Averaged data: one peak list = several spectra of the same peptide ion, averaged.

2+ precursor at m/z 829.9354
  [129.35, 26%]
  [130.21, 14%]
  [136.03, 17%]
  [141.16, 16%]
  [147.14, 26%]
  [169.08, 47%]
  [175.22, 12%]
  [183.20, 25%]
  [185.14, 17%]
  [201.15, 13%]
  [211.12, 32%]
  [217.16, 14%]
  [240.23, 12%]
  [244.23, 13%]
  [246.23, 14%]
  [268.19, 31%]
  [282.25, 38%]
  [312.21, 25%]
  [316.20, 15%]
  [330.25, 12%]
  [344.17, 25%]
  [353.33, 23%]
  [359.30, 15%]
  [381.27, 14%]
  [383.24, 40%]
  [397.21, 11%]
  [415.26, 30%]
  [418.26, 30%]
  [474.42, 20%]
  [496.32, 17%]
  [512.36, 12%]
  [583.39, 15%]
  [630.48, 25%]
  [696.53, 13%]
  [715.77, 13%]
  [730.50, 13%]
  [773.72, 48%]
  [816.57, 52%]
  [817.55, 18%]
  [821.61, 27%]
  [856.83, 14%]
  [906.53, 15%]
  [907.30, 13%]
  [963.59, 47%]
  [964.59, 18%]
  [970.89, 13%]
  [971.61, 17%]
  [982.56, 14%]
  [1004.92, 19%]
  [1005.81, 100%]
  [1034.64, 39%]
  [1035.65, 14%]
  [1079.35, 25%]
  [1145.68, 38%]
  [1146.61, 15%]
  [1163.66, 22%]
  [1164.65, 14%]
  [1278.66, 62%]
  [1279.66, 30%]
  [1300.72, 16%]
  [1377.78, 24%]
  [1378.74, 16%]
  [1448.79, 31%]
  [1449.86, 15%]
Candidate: LPAVDEAFGEGVDLVK, high
Modifications: none
Theoretical neutral mass: 1657.8563 Da
Share of listed intensity explained: 48%
Bonds covered: 13 of 15
Labelled peaks: y1 at 147.14; a2 at 183.20; b2 at 211.12; y2 at 246.23; b3 at 282.25; a4 at 353.33; y3 at 359.30; b4 at 381.27; y4 at 474.42; b5 at 496.32; y6 at 630.48; b7 at 696.53; y15^2 at 773.72; y8 at 816.57; y8 13C at 817.55; y9 at 963.59; y9 13C at 964.59; y10 at 1034.64; y10 13C at 1035.65; y11 at 1163.66; y11 13C at 1164.65; y12 at 1278.66; y12 13C at 1279.66; b13 at 1300.72; y13 at 1377.78; y13 13C at 1378.74; y14 at 1448.79; y14 13C at 1449.86

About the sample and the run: The analysed material came from Zea mays. MS/MS fragmentation: HCD. Low-resolution MS/MS; allow 0.5 m/z on fragment masses.